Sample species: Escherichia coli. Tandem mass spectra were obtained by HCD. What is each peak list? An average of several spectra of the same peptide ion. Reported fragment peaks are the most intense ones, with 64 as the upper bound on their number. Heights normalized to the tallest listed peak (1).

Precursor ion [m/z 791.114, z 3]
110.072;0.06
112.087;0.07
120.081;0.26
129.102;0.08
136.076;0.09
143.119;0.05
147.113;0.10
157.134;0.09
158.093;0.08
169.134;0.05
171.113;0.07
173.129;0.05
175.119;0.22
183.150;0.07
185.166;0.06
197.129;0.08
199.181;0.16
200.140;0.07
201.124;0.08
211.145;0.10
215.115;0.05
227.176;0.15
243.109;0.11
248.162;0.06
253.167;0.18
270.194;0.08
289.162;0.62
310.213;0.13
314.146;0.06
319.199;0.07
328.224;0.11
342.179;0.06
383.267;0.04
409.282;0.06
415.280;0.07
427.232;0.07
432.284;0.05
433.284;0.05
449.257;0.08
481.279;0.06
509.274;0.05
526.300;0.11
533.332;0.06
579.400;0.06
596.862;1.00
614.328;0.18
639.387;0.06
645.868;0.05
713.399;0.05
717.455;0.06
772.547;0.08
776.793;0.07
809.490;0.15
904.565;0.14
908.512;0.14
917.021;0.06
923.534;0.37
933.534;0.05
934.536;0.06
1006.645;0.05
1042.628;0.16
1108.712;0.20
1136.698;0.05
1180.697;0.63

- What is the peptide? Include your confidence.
  LANQVIVALNIAAM[Oxidation]SEALTLATK (prob. 99%)

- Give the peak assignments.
  * 147.113 = y1 +K
* 248.162 = y2 +T
* 319.199 = y3 +A
* 432.284 = y4 +L
* 533.332 = y5 +T
* 717.455 = y7 +AL
* 933.534 = y9 +SE
* 923.534 = y18 2+
* 427.232 = b4
* 526.300 = b5 +V
* 639.387 = b6 +I
* 809.490 = b8 +VA
* 129.102 = y1-H2O
* 509.274 = b5-NH3
* 904.565 = b9-H2O
* 157.134 = a2
* 934.536 = y9 isotope

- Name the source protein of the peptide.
  2-hydroxy-3-oxopropionate reductase (garR, P0ABQ2), residues 171 to 193.

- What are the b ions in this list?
  b4, b5, b6 and b8.